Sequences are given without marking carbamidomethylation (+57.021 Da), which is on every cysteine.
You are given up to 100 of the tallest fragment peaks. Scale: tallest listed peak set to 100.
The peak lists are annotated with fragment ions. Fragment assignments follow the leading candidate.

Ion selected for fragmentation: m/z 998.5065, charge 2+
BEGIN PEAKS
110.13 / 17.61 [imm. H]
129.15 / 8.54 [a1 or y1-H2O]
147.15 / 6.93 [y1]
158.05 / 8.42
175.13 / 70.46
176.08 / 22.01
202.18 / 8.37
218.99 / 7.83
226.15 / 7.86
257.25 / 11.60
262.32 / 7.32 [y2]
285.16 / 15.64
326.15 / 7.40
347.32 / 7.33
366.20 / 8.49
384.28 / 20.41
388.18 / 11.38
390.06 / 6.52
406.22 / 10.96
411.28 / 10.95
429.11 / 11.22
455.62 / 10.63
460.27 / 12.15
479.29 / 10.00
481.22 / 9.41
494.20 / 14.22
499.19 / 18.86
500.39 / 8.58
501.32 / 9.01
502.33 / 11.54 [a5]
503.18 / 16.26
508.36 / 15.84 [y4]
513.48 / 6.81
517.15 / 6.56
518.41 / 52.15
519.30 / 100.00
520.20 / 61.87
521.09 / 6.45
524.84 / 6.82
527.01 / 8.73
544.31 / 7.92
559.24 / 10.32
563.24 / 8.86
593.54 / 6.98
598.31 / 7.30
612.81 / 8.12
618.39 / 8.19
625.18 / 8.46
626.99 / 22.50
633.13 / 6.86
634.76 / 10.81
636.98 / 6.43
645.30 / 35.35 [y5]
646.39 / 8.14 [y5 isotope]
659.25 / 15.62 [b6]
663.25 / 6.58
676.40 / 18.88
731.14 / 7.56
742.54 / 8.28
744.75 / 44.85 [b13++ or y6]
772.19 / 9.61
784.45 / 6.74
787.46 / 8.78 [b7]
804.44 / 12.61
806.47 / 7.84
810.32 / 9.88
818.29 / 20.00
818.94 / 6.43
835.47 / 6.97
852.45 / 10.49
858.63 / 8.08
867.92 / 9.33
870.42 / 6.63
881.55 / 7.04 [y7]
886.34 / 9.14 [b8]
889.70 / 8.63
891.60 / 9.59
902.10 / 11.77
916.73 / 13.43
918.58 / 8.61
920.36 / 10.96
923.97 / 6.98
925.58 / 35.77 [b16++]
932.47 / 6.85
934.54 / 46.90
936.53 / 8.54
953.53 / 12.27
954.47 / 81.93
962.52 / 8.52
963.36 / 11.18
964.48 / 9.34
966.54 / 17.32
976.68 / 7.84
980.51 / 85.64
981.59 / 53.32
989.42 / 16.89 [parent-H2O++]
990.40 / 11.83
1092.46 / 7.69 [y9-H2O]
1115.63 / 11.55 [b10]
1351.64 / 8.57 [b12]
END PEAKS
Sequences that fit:
#1 RNTASEQVTQHVHFVDK 99%
Modifications: none
Molecular formula: C85H134N28O28
Calculated monoisotopic mass: 1994.9922 Da
Precursor mass error: +3.1 ppm
Backbone bonds with an ion: 8 of 16
Stretches of unproven order: R1-E6, T9-Q10, H11-V12, F14-V15

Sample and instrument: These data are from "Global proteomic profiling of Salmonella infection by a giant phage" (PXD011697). Source species: Salmonella phage SPN3US. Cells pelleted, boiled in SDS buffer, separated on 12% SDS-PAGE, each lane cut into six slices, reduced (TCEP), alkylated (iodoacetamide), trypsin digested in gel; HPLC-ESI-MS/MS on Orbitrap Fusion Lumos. Experimental condition: material: cells; medium: M9CA medium with glucose. Protein cleavage by trypsin. Run on Orbitrap Fusion Lumos. Expect fragment mass errors of up to 0.5 m/z.